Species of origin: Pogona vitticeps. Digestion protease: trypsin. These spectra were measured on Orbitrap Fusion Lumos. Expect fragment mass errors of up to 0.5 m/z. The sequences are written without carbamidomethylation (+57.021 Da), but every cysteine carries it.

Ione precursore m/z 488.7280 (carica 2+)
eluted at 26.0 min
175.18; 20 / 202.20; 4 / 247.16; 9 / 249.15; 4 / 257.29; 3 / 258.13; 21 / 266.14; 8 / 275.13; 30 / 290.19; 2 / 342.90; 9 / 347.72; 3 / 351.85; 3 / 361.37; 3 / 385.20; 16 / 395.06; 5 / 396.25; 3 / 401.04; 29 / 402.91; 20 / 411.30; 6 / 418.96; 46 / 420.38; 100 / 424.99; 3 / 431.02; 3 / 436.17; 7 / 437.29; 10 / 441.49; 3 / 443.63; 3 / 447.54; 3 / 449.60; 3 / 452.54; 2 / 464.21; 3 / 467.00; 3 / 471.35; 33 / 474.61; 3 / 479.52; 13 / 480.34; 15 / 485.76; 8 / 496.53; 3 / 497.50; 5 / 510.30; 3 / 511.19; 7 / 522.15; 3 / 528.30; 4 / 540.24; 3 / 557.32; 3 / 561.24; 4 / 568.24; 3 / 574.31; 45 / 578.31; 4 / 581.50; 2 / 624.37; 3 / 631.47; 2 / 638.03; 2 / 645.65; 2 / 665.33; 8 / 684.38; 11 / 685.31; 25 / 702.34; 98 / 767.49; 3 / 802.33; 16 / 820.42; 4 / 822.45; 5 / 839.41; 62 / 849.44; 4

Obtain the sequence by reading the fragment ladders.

For the precursor at m/z 488.7280 in charge state 2+, the neutral mass is 975.441 Da.

y series | from C-terminus | start H2O + H+ (19.018):
y1 175.18: +156.16 = R
y2 290.19: +115.01 = D
y3 437.29: +147.10 = F
y4 574.31: +137.02 = H
y5 702.34: +128.03 = K/Q
y6 839.41: +137.07 = H
Intact peptide (MH+) less the final y ion: 137.04 = H

b-ion ladder, read starting at the N-terminus, from a single proton (1.007):
b2 275.13: +274.12 = a gap that may be C(+57.02) + N, or H + H (this step gives no order)
b4 540.24: +265.11 = a gap that may be H + K/Q (this step gives no order)
b6 802.33: +262.09 = a gap that may be D + F, or D + M(+15.99), or M + M, or V + Y (this step gives no order)
Going from the last b ion to the whole peptide (MH+ minus water): 156.11 = R

Matched to HHQHFDR, 975.442 Da calc. Note that the steps do not separate K from Q.

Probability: 99%
Fragment annotation: 175.18 y1; 290.19 y2; 437.29 y3; 574.31 y4; 702.34 y5; 839.41 y6; 420.38 y6^2+; 275.13 b2; 540.24 b4; 802.33 b6; 557.32 y4-NH3; 684.38 y5-H2O; 685.31 y5-NH3; 342.90 y5-H2O^2+; 822.45 y6-NH3; 258.13 b2-NH3; 385.20 b3-H2O; 522.15 b4-H2O; 247.16 a2; 479.52 p-H2O^2+